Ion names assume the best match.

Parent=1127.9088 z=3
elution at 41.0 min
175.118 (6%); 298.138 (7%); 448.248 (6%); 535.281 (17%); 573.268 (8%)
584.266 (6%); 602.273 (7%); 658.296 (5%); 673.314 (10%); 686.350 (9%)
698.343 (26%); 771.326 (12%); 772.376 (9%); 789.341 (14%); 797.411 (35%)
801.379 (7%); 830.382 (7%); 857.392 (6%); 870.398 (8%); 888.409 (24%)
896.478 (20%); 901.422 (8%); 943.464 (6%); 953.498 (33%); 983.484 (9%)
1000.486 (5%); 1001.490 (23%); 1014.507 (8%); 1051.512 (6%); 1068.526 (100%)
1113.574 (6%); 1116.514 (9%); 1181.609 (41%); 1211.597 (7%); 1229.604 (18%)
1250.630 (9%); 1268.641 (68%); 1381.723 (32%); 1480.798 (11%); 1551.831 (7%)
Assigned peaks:
| m/z | ion |
|---|---|
| 175.118 | y1 |
| 298.138 | b3-H2O |
| 448.248 | y4 |
| 535.281 | y5 |
| 573.268 | internal PTGSMV |
| 658.296 | b7 |
| 698.343 | y6 |
| 771.326 | b8-H2O |
| 789.341 | b8 |
| 797.411 | y7 |
| 870.398 | b9-H2O |
| 888.409 | b9 |
| 896.478 | y8 |
| 953.498 | y9 |
| 983.484 | b10-H2O |
| 1001.490 | b10 |
| 1068.526 | y10 |
| 1116.514 | b11 |
| 1181.609 | y11 |
| 1211.597 | b12-H2O |
| 1229.604 | b12 |
| 1250.630 | y12-H2O |
| 1268.641 | y12 |
| 1381.723 | y13 |
| 1480.798 | y14 |
| 1551.831 | y15 |
Best candidate: VSEPTGSMVIDIGGGTTEVAVISLN[Deamidated]GVVYSSSVR
How sure: confident, 99%
Mods: deamidation on N25 | Molecular formula: C145H241N37O53S | Mass error: +0.7 ppm | Explained intensity: 85% | Bonds covered: 19 of 33 | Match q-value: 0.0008 | Species: Vibrio cholerae | Measured neutral mass: 3380.705 Da

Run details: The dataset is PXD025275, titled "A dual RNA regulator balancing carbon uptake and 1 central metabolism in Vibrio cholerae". The sample was taken from Vibrio cholerae O1 biovar El Tor str. N16961. Co-immunoprecipitation proteomics to identify proteins binding the small protein VcdP in Vibrio cholerae. Wild-type cells carrying an empty vector control or a SPA-tagged VcdP over-expression plasmid were pulled down with anti-FLAG antibody, in three replicates each. Recorded for this sample: material: cell lysate immunoprecipitate; genotype: wild type with empty vector control; treatment: anti-FLAG pull-down; medium: LB; time: mid-log phase. Proteolysis was carried out with trypsin. How were the spectra acquired? On Q Exactive Plus, using HCD.